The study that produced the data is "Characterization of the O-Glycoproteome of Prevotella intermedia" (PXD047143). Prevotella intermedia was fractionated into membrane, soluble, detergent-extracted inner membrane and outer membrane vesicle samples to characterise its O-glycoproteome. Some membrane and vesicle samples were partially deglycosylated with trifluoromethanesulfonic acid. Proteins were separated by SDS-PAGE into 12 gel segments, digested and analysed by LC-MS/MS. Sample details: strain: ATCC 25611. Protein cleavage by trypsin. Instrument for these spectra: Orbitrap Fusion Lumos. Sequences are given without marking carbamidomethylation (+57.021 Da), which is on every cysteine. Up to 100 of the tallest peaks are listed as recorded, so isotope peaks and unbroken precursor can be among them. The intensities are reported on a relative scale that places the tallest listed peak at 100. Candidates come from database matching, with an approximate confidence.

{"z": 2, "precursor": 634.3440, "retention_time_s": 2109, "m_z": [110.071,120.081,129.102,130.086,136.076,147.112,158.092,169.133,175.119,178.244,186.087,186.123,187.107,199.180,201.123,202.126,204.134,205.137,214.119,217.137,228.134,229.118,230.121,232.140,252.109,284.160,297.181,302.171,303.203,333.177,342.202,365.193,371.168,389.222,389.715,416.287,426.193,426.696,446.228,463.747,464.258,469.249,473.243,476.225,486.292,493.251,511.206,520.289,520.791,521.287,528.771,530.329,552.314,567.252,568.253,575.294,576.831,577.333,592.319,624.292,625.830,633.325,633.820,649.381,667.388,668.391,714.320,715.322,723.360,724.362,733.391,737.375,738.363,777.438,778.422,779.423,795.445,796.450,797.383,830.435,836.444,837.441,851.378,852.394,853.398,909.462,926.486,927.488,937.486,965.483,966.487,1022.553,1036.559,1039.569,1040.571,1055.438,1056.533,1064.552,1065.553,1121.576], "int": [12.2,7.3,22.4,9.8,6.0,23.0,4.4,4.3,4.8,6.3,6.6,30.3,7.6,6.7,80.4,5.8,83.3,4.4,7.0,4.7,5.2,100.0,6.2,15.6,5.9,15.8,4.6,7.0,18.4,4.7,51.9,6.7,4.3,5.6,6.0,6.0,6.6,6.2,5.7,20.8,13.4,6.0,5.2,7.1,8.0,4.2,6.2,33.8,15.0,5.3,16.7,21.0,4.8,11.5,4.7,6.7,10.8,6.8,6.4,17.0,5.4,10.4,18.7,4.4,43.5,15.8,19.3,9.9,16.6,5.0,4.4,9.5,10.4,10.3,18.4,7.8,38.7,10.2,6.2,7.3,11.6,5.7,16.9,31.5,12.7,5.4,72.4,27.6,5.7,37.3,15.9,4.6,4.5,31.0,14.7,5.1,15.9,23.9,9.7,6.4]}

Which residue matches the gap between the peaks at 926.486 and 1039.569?
Between the peaks lies a gap of 113.083, matching leucine or isoleucine (L/I), for which the residue mass is 113.084.

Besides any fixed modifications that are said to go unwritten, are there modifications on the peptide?
Negative.

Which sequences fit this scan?
- DLLMQHNLVGK - 99%

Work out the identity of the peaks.
imm. H at 110.071; y1-H2O at 129.102; y1-NH3 at 130.086; y1 at 147.112; y2-H2O at 186.123; y2-NH3 at 187.107; a2 at 201.123; a2 isotope at 202.126; y2 at 204.134; y2 isotope at 205.137; internal-NL at 228.134; b2 at 229.118; b2 isotope at 230.121; internal-HN at 252.109; y3 at 303.203; b3 at 342.202; internal-HNL at 365.193; y7-NH3(2+) at 389.715; y4 at 416.287; y8(2+) at 463.747; internal-HNLV at 464.258; b4 at 473.243; internal-QHNL at 493.251; internal-MQHN at 511.206; y9(2+) at 520.289; y9(2+) isotope at 520.791; y5 at 530.329; y10(2+) at 576.831; y10(2+) isotope at 577.333; p-NH3(2+) at 625.830; y6 at 667.388; y6 isotope at 668.391; b6 at 738.363; y7-NH3 at 778.422; y7-NH3 isotope at 779.423; y7 at 795.445; y7 isotope at 796.450; y8-NH3 at 909.462; y8 at 926.486; y8 isotope at 927.488; a8 at 937.486; b8 at 965.483; b8 isotope at 966.487; y9-NH3 at 1022.553; a9 at 1036.559; y9 at 1039.569; y9 isotope at 1040.571; b9 at 1064.552; b9 isotope at 1065.553; b10 at 1121.576
Another precursor seems to contribute: STLLHFGYDGR, charge 2, m/z 633.32; its peaks: y1 at 175.119; y2 at 232.140; b3 at 302.171; b5 at 552.314; y5 at 567.252; y6 at 714.320; y7 at 851.378